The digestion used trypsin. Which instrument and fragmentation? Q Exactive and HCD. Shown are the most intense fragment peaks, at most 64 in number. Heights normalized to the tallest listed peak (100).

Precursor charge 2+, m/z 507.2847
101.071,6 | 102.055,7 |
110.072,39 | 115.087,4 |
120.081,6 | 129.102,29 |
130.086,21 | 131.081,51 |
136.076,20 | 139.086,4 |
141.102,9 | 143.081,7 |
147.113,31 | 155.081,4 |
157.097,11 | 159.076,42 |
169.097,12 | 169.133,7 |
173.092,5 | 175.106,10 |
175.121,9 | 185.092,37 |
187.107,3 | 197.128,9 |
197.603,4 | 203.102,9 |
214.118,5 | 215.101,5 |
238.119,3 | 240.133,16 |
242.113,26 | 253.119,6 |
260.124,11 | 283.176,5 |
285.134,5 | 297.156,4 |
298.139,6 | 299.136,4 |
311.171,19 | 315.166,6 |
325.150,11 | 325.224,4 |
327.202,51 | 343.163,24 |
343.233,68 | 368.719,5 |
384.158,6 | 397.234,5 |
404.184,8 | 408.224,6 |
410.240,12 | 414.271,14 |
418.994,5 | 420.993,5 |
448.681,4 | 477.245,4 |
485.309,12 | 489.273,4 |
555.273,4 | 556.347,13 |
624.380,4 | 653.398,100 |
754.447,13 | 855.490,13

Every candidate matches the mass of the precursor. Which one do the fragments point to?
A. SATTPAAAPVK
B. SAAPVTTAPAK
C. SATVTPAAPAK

Final answer: A, SATTPAAAPVK.

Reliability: secure, 99%
Peak annotations: 147.113 y1, 343.233 y3, 414.271 y4, 485.309 y5, 556.347 y6, 653.398 y7, 327.202 y7^2+, 754.447 y8, 855.490 y9, 159.076 b2, 260.124 b3, 129.102 y1-H2O, 130.086 y1-NH3, 325.224 y3-H2O, 368.719 y8-H2O^2+, 242.113 b3-H2O, 343.163 b4-H2O, 131.081 a2, 115.087 int AA-CO, 141.102 int PA-CO, 143.081 int AA, 155.081 int AT-H2O, 169.097 int PA, 169.133 int PV-CO, 173.092 int AT, 185.092 int TT-H2O, 197.128 int PV, 203.102 int TT, 214.118 int AAA, 240.133 int PAA, 311.171 int PAAA, 408.224 int PAAAP